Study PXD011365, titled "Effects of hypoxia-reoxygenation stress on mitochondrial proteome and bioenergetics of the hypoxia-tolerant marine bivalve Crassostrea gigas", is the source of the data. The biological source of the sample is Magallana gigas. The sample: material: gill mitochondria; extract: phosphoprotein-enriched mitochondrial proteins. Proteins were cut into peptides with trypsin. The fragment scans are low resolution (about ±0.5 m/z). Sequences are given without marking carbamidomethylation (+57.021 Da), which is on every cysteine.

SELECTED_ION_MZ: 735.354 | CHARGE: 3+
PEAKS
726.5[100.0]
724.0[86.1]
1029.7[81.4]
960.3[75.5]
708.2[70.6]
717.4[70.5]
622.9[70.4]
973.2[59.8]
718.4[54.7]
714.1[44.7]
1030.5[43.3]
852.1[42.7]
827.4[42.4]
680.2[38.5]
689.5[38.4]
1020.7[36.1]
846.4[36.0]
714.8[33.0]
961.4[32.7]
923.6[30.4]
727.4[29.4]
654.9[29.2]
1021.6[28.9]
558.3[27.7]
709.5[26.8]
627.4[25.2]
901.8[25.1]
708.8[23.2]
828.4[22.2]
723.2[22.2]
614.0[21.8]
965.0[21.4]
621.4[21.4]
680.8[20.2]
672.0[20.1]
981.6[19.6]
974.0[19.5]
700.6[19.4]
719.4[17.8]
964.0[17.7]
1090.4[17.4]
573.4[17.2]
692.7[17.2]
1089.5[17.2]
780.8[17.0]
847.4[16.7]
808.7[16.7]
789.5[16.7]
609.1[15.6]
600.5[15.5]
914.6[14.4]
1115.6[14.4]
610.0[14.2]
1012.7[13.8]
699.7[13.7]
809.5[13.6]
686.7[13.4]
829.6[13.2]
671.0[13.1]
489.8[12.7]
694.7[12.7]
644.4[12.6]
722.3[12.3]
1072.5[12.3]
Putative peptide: LRDIEVTCQENEDNEVIK
Conf.: very high
Mods: only the fixed ones; Calculated monoisotopic mass: 2203.0427 Da; Intensity explained: 45%; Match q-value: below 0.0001; Measured neutral mass: 2203.040 Da; Residues the ladder does not order: L1-E5, C8-Q9, D13-E15
Annotated peaks:
mz,ion
558.3,b9++
622.9,b10++
627.4,b5
680.2,b11++
689.5,y11++
717.4,y6
726.5,b6
727.4,b6 13C
789.5,y13++
827.4,b7
828.4,b7 13C
846.4,y7
847.4,y7 13C
923.6,b15++
960.3,y8
961.4,y8 13C
973.2,b16++
1029.7,b17++
1089.5,y9
1115.6,b9